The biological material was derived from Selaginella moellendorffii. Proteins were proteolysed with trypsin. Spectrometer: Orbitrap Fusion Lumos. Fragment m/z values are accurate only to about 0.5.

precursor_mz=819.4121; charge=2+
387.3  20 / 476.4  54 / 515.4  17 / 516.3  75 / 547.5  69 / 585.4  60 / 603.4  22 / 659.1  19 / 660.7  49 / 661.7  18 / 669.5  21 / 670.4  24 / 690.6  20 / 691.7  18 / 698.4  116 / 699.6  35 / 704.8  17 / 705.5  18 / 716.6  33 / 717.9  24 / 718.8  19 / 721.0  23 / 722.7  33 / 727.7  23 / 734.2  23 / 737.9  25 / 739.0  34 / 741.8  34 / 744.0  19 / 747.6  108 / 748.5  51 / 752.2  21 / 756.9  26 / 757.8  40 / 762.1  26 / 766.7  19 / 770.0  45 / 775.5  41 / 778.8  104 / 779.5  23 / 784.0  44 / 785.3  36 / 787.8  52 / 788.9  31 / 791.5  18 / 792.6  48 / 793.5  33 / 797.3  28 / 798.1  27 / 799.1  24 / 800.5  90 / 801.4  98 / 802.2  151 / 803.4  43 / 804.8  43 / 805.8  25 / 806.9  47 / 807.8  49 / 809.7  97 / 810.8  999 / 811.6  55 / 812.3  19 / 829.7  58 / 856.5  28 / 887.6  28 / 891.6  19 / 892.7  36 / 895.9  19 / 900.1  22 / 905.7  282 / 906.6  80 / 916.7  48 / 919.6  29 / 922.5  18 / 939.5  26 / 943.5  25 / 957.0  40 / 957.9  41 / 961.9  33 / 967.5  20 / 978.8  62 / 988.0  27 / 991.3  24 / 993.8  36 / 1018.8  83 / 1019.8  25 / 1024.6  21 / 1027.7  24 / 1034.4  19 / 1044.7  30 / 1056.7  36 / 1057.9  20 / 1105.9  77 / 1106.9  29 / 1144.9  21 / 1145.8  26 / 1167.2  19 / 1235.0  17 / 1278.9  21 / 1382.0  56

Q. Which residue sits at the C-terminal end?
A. R (arginine).

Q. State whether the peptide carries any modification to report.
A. Yes, oxidation on M3.

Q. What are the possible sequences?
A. QQM[+15.9949]ESISASLASLTR
Estimated probability: 99%
Not ruled out: -

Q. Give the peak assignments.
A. 810.8 = prec-H2O++; 905.7 = y9; 747.6 = y7; 800.5 = y8-H2O; 1018.8 = y10; 906.6 = y9 13C; 1105.9 = y11; 516.3 = b4-NH3; 547.5 = y5; 1382.0 = y13; 476.4 = y4; 748.5 = y7 13C; 660.7 = y6; 716.6 = b6-NH3; 1106.9 = y11 13C; 1019.8 = y10 13C; 603.4 = b5-NH3; 387.3 = b3-NH3; 891.6 = b8; 661.7 = y6 13C

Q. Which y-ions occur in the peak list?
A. y4, y5, y6, y7, y9, y10, y11 and y13.